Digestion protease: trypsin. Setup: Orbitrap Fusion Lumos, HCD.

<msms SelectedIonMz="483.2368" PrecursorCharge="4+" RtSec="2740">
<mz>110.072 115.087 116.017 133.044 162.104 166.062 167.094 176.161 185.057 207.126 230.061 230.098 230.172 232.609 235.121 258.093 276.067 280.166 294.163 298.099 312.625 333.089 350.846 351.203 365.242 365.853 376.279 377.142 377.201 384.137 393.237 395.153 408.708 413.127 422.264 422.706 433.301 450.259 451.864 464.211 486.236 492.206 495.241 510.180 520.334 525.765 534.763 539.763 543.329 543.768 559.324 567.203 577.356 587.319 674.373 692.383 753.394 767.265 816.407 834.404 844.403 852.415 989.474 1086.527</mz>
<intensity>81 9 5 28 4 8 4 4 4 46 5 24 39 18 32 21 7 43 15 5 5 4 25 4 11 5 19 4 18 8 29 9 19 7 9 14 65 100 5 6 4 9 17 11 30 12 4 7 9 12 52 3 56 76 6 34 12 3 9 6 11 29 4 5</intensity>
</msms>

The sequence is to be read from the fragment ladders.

Precursor m/z 483.2368, charge 4+, neutral mass 1928.918 Da.

We read the y series from the C-terminus, starting from water plus a proton (19.018):
y1 376.279: +357.261 = K(+229.16)
y2 433.301: +57.022 = G
y3 520.334: +87.033 = S
y4 577.356: +57.022 = G
y5 692.383: +115.027 = D
y6 852.415: +160.032 = C(+57.02)
y7 989.474: +137.059 = H
y8 1086.527: +97.053 = P
Mass difference, last y ion to MH+: 843.40 = an unresolved gap

b series (read from the N-terminus; start 1.007, a proton):
b1 393.237: +392.230 = Y with the terminal +229.16
b2 450.259: +57.022 = G
b3 587.319: +137.060 = H
b5 844.403: +257.084 = a gap that may be C(+57.02) + P, or E + Q (this step gives no order)

These singly charged ions give only part of the sequence: [+229.1629]-YGH[gap 257.084]PHC[+57.0215]DGSGK[+229.1629].

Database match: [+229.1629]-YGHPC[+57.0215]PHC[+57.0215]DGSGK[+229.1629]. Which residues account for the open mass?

257.084: PC[+57.0215], 257.083 by calculation
The whole peptide comes to 1928.903 Da, against 1928.918 measured.

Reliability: 99%
Assigned peaks:
  110.07 immonium H
  133.04 immonium C(cam)
  207.13 internal-HP-CO
  230.10 internal-PC[+57.0215]-CO
  230.17 whole tag
  235.12 internal-HP
  258.09 internal-PC[+57.0215]
  276.07 internal-C[+57.0215]D
  294.16 b3^2
  298.10 internal-HC[+57.0215]
  333.09 internal-C[+57.0215]DG
  365.24 a1
  376.28 y1
  393.24 b1
  395.15 internal-HPC[+57.0215]
  413.13 internal-HC[+57.0215]D
  422.26 a2
  422.71 b5^2
  433.30 y2
  450.26 b2
  451.86 b9^3
  486.24 y7-H2O^2
  492.21 internal-HPC[+57.0215]P
  495.24 y7^2
  510.18 internal-PHC[+57.0215]D
  520.33 y3
  534.76 y8-H2O^2
  539.76 b7^2
  543.77 y8^2
  559.32 a3
  567.20 internal-PHC[+57.0215]DG
  577.36 y4
  587.32 b3
  674.37 y5-H2O
  692.38 y5
  767.27 internal-PC[+57.0215]PHC[+57.0215]D
  816.41 a5
  834.40 y6-H2O
  844.40 b5
  852.42 y6
  989.47 y7
  1086.53 y8